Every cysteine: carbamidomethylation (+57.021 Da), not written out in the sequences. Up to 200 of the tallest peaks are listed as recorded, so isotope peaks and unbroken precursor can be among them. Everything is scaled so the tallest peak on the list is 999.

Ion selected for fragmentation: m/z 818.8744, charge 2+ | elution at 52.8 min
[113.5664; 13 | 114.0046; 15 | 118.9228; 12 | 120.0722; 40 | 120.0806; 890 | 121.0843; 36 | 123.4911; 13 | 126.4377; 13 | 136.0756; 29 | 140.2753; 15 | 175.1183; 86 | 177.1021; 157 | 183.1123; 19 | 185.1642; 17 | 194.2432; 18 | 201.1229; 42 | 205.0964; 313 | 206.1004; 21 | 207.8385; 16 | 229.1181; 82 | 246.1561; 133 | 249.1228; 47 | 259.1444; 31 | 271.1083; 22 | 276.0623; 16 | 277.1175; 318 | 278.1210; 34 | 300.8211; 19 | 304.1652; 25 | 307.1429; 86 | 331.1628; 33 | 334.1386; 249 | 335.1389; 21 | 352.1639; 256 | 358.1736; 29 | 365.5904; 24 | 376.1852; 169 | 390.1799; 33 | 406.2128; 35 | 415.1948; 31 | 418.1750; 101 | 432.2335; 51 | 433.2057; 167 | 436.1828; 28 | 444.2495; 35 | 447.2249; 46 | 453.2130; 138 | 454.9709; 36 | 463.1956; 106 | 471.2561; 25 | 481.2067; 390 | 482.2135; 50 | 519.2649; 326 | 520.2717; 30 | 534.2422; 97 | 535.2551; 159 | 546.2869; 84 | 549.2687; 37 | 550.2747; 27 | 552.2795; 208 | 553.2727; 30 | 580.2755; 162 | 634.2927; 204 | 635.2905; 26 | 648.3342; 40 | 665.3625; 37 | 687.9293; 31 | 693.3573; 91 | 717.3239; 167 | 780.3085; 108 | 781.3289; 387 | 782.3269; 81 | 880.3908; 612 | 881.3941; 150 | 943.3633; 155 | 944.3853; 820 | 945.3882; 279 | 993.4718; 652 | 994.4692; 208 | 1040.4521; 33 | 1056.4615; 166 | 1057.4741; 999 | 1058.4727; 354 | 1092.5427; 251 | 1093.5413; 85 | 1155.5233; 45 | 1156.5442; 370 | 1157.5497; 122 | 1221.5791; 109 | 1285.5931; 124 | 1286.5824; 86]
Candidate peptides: {"FGFEVLYM(+15.99)DSWAR": "almost certain, 99%"}
Modified residues: oxidation on M8; Formula: C77H105N17O21S; Calculated monoisotopic mass: 1635.7392 Da; Precursor error: -3.0 ppm; Intensity explained: 84%; Bonds covered: 11 of 12; Precursor neutral mass: 1635.734 Da; Residues the ladder does not order: F1-G2
What each peak is: 175.1183 (y1+), 246.1561 (y2+), 432.2335 (y3+), 519.2649 (y4+), 634.2927 (y5+), 781.3289 (y6+), 944.3853 (y7+), 1057.4741 (y8+), 1156.5442 (y9+), 1285.5931 (y10+), 205.0964 (b2+), 352.1639 (b3+), 481.2067 (b4+), 580.2755 (b5+), 693.3573 (b6+), 880.3908 (y7-CH4SO+), 993.4718 (y8-CH4SO+), 1040.4521 (y8-NH3+), 1092.5427 (y9-CH4SO+), 1221.5791 (y10-CH4SO+), 463.1956 (b4-H2O+), 177.1021 (a2+), 453.2130 (a4+), 552.2795 (a5+), 665.3625 (a6+), 201.1229 (internal-EV-CO), 229.1181 (internal-EV), 249.1228 (internal-FE-CO), 277.1175 (internal-FE), 334.1386 (internal-GFE), 358.1736 (internal-FEV-H2O), 376.1852 (internal-FEV), 433.2057 (internal-GFEV), 120.0806 (immonium F), 136.0756 (immonium Y), 121.0843 (immonium F 13C), 206.1004 (b2+ 13C), 278.1210 (internal-FE 13C), 335.1389 (internal-GFE 13C), 482.2135 (b4+ 13C), 520.2717 (y4+ 13C), 635.2905 (y5+ 13C), 782.3269 (y6+ 13C), 881.3941 (y7-CH4SO+ 13C), 945.3882 (y7+ 13C), 994.4692 (y8-CH4SO+ 13C), 1058.4727 (y8+ 13C), 1093.5413 (y9-CH4SO+ 13C), 1157.5497 (y9+ 13C)

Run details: The origin of the sample is Homo sapiens. Digest: trypsin. Ion dissociation was performed by HCD.